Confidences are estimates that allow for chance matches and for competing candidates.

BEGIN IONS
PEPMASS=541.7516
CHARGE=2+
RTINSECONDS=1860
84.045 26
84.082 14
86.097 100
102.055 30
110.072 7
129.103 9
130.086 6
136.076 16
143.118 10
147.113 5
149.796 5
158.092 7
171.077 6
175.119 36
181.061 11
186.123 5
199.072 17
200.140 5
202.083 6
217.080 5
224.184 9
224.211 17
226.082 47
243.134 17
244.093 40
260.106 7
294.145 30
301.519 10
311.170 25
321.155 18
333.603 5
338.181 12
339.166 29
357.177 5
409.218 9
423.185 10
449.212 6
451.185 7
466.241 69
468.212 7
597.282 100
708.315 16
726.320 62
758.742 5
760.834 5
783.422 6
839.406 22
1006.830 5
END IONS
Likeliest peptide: ENLEMGAYR 99%
Modifications: none; Chemical formula: C45H71N13O16S; Calculated monoisotopic mass: 1081.4862 Da; Precursor mass error: +2.2 ppm; Matched intensity: 74%; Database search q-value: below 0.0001; Protein's organism: Streptomyces peucetius; Precursor neutral mass: 1081.489 Da; Residues whose order the peaks leave open: E1-N2
Peak labels: immonium L/I 86.097 | y5+ 597.282 | y4+ 466.241 | y6+ 726.320 | b2-H2O+ 226.082 | b2+ 244.093 | y1+ 175.119 | a1+ 102.055 | b3-H2O+ 339.166 | immonium E-H2O 84.045 | y7+ 839.406 | y2-NH3+ 321.155 | internal-LE 243.134 | y6-H2O+ 708.315 | immonium Y 136.076 | y2+ 338.181 | y3+ 409.218 | internal-MGA 260.106 | y1-NH3+ 158.092 | b4-H2O+ 468.212 | y4-NH3+ 449.212 | b3+ 357.177

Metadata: Sample source (organism): Streptomyces peucetius subsp. caesius. Peptides were generated by digestion with trypsin. Spectra were acquired by HCD fragmentation; the instrument was Q Exactive HF.